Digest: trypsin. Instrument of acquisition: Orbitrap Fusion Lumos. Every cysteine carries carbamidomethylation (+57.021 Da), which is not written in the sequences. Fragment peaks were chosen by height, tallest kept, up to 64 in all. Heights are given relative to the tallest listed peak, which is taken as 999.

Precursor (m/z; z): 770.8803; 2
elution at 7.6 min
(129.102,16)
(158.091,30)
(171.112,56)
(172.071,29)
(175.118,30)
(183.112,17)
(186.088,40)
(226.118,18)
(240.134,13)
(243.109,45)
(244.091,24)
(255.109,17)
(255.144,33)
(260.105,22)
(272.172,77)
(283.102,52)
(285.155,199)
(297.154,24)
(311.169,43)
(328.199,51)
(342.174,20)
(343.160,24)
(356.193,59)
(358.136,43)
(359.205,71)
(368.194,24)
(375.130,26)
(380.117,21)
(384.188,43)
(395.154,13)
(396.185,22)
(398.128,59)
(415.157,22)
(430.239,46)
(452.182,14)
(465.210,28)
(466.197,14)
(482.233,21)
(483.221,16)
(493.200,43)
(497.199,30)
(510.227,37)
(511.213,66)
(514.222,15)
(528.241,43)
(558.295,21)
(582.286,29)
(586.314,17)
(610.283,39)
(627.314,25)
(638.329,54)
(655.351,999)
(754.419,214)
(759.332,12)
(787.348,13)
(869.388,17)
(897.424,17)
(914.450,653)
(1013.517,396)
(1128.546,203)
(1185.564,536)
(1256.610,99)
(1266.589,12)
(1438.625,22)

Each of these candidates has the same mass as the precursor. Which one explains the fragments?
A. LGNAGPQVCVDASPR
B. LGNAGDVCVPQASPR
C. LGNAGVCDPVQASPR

Answer: B
Looking at matched b and y ions, we get 12 for A, 17 for B and 13 for C.

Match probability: 0.99
Identified fragments: y(1)-NH3 = 158.091, b(2) = 171.112, GN internal = 172.071, y(1) = 175.118, NA internal = 186.088, PQ internal = 226.118, GNA internal = 243.109, AGD internal = 244.091, y(2)-NH3 = 255.144, VC internal = 260.105, y(2) = 272.172, b(3) = 285.155, PQA internal = 297.154, a(4) = 328.199, y(3)-NH3 = 342.174, AGDV internal = 343.160, b(4) = 356.193, NAGD internal = 358.136, y(3) = 359.205, DVC internal = 375.130, PQAS internal = 384.188, b(5)-NH3 = 396.185, y(4) = 430.239, b(6)-H2O = 510.227, b(6)-NH3 = 511.213, b(6) = 528.241, y(5) = 558.295, b(7)-NH3 = 610.283, b(7) = 627.314, y(6)-NH3 = 638.329, y(6) = 655.351, y(7) = 754.419, b(9)-NH3 = 869.388, y(8)-NH3 = 897.424, y(8) = 914.450, y(9) = 1013.517, y(10) = 1128.546, y(11) = 1185.564, y(12) = 1256.610